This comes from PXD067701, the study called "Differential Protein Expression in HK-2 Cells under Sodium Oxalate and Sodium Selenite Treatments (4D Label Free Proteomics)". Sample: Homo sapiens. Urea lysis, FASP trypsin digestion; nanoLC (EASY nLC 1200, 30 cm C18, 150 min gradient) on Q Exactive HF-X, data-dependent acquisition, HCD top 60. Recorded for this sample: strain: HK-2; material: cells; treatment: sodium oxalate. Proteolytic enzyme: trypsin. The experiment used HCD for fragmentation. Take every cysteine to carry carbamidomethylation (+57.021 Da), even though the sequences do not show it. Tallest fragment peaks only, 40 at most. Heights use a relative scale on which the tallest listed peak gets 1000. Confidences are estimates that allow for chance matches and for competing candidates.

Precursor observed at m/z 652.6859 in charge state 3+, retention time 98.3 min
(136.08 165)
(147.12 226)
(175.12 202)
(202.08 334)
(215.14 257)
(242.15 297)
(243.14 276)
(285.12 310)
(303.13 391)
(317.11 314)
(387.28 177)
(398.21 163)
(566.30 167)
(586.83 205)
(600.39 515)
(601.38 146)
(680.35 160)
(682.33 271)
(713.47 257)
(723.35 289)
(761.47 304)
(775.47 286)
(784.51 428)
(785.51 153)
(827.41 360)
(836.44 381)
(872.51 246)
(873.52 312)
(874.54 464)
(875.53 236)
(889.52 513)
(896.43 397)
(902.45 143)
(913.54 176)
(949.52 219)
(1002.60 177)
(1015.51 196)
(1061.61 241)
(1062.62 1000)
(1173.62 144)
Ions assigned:
175.12 y1
387.28 y3
600.39 y5
713.47 y6
784.51 y7
682.33 b7
Ranking:
1) GETHSAVVDFEALNVIVR (0.90)
Mods: none
Chemical formula: C86H138N24O28
Error: +12.6 ppm
Backbone bonds with an ion: 6 of 17
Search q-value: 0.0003
Taxon: Homo sapiens
Measured neutral mass: 1955.036 Da
Stretches of unproven order: G1-V7, V8-E11, N14-V15, I16-V17